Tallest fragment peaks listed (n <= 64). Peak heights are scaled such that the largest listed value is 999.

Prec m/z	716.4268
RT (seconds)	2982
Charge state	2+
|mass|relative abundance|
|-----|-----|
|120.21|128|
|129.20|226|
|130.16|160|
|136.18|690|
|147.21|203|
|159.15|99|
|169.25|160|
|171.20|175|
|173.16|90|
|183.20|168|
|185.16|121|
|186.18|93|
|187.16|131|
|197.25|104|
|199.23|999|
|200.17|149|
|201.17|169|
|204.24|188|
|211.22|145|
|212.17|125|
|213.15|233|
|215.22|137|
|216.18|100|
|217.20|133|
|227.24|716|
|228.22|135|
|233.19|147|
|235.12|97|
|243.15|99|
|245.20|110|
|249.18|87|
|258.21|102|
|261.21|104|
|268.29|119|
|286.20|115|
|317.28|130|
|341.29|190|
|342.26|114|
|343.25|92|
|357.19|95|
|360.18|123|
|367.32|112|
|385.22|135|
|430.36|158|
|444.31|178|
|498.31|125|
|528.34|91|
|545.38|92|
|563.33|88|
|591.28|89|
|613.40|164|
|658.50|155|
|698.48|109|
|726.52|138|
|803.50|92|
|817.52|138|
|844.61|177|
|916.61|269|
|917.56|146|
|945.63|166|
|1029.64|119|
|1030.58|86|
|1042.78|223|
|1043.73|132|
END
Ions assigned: 147.21 -> y1 +K; 204.24 -> y2 +G; 317.28 -> y3 +I; 430.36 -> y4 +L; 545.38 -> y5 +D; 658.50 -> y6 +I; 844.61 -> y8 +SV; 945.63 -> y9 +T; 1042.78 -> y10 +P; 227.24 -> b2 +II; 129.20 -> y1-H2O; 187.16 -> y2-NH3; 528.34 -> y5-NH3; 199.23 -> a2; 136.18 -> imm(Y); 1043.73 -> y10 isotope
Match: IIYPTSVIDLIGK (almost certain)
Calculated mass: 1430.8385 Da
Precursor mass error: +0.4 ppm
Matched intensity: 42%
Bond coverage: 10 of 12
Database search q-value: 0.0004
Source protein: Larval-specific very high density lipoprotein precursor (726182, A0A7M6UWP8)
Protein's organism: Apis mellifera
Peptide ends: one end was not made by the enzyme
Order not fixed by the main ion series: S6-V7

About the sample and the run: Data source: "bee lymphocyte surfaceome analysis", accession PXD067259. The sample was taken from Apis mellifera. Experimental condition: material: hemocytes; extract: cell-surface tryptic shaving peptides. Protein cleavage by trypsin. Run on Orbitrap Exploris 240, fragmented with HCD. Fragment masses are of low resolution, good to about 0.5 m/z.